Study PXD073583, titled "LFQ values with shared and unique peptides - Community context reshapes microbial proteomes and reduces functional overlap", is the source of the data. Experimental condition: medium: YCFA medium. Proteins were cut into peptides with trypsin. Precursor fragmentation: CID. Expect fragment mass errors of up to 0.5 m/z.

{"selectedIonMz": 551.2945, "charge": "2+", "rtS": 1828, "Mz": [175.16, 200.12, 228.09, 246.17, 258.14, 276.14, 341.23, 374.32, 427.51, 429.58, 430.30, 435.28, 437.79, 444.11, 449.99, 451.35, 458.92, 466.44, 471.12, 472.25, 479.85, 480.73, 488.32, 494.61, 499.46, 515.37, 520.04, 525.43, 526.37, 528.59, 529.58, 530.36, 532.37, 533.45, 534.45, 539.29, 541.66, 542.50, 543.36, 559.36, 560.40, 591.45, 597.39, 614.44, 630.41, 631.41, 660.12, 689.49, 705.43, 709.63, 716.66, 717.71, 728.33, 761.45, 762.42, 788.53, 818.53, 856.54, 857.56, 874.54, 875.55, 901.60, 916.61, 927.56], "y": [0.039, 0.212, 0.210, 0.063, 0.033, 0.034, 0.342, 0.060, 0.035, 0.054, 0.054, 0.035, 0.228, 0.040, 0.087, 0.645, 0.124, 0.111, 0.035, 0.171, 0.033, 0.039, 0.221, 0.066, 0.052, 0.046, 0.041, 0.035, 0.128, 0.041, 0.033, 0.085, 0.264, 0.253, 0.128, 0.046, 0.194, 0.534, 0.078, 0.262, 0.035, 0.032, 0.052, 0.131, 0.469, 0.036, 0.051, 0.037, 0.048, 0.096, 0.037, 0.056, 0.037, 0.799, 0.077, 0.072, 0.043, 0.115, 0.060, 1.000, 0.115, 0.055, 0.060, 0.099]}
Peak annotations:
175.16  y(1)
200.12  a(2)
246.17  y(2)
341.23  b(3)
374.32  y(3)
437.79  y(8)^2+
472.25  b(4)
488.32  y(4)
515.37  a(5)
525.43  b(5)-H2O
526.37  b(5)-NH3
542.50  prec-H2O^2+
559.36  y(5)
560.40  y(5) isotope
597.39  b(6)-NH3
614.44  b(6)
630.41  y(6)
631.41  y(6) isotope
761.45  y(7)
762.42  y(7) isotope
856.54  b(8)
874.54  y(8)
875.55  y(8) isotope
927.56  b(9)
Peptide candidates:
  NIIMAANQAR (prob. 99%)
Molecular formula: C45H80N16O14S; Monoisotopic mass: 1100.5761 Da; Precursor mass error: -1.5 ppm; Share of listed intensity explained: 60%; Backbone bonds with an ion: 8 of 9; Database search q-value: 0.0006; Protein: DhaL domain-containing protein (SAMN02745229_02239, A0A1M5ZGR2); Position in protein: 454-463; Organism: Butyrivibrio fibrisolvens; Residues the ladder does not order: N1-I2